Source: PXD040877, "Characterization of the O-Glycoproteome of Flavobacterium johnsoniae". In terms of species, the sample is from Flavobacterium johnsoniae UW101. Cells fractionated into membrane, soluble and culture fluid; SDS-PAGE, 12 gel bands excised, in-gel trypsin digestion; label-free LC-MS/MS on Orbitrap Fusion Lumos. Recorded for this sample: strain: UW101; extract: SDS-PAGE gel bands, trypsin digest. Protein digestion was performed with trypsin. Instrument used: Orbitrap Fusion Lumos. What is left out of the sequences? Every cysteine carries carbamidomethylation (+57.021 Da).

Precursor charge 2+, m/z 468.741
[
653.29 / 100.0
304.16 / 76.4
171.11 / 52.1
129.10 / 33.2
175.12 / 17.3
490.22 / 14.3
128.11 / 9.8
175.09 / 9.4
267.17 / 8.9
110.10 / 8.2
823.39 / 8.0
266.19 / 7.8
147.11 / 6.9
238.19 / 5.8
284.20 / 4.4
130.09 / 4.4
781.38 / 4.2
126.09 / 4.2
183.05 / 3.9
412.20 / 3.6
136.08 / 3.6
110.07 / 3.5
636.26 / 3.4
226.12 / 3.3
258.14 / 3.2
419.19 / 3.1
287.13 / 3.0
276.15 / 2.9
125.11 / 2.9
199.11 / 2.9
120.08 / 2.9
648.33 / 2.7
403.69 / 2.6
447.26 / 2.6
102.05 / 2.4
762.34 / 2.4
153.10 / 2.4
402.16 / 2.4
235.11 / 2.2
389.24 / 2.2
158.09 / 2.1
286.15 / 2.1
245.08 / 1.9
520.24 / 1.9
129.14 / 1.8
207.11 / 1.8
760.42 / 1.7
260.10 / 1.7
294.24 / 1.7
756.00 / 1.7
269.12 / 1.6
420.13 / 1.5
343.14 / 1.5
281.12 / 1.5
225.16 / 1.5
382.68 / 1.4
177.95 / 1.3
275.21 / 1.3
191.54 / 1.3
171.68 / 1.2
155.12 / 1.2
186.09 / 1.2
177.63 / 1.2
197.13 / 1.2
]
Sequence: [+42.0106]-LKYADER - 75% / LK[+42.0106]YADER - 10%
Species: Flavobacterium johnsoniae
Annotated peaks, assuming the first: y1+ +R 175.12, y2+ +E 304.16, y3+ +D 419.19, y4+ +A 490.22, y5+ +Y 653.29, y6+ +K 781.38, b2+ +[+42.0106]-LK 284.20, b3+ +Y 447.26, y1-NH3+ 158.09, y2-H2O+ 286.15, y2-NH3+ 287.13, y3-NH3+ 402.16, y5-NH3+ 636.26, y6-NH3++ 382.68, b2-H2O+ 266.19, b2-NH3+ 267.17, a1+ 128.11, int. YA-CO 207.11, int. YA 235.11, int. DE 245.08, immonium E 102.05, immonium Y 136.08